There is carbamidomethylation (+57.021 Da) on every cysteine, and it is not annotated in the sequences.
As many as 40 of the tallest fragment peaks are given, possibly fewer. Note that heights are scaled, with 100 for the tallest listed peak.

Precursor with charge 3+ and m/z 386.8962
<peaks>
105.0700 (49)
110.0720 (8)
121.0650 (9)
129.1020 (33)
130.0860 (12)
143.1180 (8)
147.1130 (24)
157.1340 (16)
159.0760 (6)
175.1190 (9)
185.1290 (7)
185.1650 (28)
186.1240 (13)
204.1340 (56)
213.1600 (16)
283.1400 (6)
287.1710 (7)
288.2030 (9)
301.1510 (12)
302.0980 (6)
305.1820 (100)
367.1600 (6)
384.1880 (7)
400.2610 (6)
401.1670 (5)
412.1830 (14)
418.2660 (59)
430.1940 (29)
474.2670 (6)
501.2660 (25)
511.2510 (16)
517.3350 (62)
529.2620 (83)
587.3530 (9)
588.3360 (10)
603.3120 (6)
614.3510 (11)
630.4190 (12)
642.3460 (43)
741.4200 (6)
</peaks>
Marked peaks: y1 147.1130; y2 204.1340; y3 305.1820; y4 418.2660; y5 517.3350; y6 630.4190; b2 186.1240; b3 301.1510; b4 430.1940; b5 529.2620; b6 642.3460; b7 741.4200; y1-H2O 129.1020; y1-NH3 130.0860; y3-H2O 287.1710; b3-H2O 283.1400; b4-H2O 412.1830; b5-H2O 511.2510; a5 501.2660; a6 614.3510; TG internal 159.0760; VI-CO internal 185.1650; VI internal 213.1600; GDE internal 302.0980; GDEV internal 401.1670
Proposed sequence: KGDEVIVITGK [0.99]
PTMs: none
Elemental formula: C51H91N13O17
Calculated mass: 1157.6656 Da
Explained intensity: 81%

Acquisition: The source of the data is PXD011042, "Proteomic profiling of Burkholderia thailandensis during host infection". Species listed for the study: Homo sapiens and Burkholderia thailandensis. The study applies BONCAT labelling (azidonorleucine incorporated through an engineered methionyl-tRNA synthetase, then biotin click chemistry and streptavidin enrichment) to Burkholderia thailandensis. It profiles the bacterial proteome during infection of A549 human lung epithelial cells and compares it with bacterial monoculture in LB. Input lysates and enriched eluates were analysed, with three biological replicates per condition for the quantitative comparison. Recorded for this sample: extract: total lysate (input); fraction: gel band 9. Digestion: trypsin. For these measurements the instrument was Q Exactive.